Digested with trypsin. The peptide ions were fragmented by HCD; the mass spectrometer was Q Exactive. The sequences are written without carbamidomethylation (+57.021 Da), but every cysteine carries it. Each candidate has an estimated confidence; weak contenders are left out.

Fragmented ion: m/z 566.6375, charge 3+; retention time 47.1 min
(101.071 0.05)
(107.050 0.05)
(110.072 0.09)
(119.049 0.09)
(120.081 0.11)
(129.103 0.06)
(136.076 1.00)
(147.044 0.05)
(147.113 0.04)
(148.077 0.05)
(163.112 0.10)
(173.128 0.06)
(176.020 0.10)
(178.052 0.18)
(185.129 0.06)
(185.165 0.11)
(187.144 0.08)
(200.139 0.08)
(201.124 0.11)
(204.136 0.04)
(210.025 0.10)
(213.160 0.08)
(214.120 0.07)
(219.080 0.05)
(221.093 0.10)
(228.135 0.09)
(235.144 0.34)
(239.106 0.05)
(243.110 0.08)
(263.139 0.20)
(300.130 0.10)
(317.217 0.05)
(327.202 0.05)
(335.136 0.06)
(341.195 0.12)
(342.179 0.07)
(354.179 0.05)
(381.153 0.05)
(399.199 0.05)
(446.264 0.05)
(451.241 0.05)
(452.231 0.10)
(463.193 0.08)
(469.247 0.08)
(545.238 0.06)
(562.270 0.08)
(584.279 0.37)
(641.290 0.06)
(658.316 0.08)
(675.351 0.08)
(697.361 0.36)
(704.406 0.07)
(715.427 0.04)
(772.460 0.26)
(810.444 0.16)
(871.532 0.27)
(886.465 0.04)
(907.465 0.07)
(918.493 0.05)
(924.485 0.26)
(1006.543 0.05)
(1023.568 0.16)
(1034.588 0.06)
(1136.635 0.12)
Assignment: YGNQVLVNLIDQHGK
Confidence in the match: 0.99
Elemental formula: C75H120N22O23
Error: +0.6 ppm
Matched intensity: 62%
Bonds covered: 13 of 14
Order taken from the database: Y1-G2
Fragment annotation:
- Q immonium, 101.071
- H immonium, 110.072
- y1-H2O, 129.103
- Y immonium, 136.076
- y1, 147.113
- internal VL-CO, 185.165
- internal QV-CO, 200.139
- y2, 204.136
- internal VL, 213.160
- internal VN, 214.120
- b2, 221.093
- internal QV, 228.135
- internal NQ, 243.110
- internal GNQ, 300.130
- internal LVN, 327.202
- b3, 335.136
- y3, 341.195
- internal NQV, 342.179
- internal DQH, 381.153
- internal GNQV, 399.199
- y4-H2O, 451.241
- y4-NH3, 452.231
- b4, 463.193
- y4, 469.247
- b5-NH3, 545.238
- b5, 562.270
- y5, 584.279
- b6-NH3, 658.316
- b6, 675.351
- y6, 697.361
- y7, 810.444
- y8-NH3, 907.465
- y8, 924.485
- y9-NH3, 1006.543
- y9, 1023.568
- y10, 1136.635
Probably co-isolated: VYVGGLVEGIK (2+), giving b2 263.139, y3 317.217, y4 446.264, y8 772.460, y10 1034.588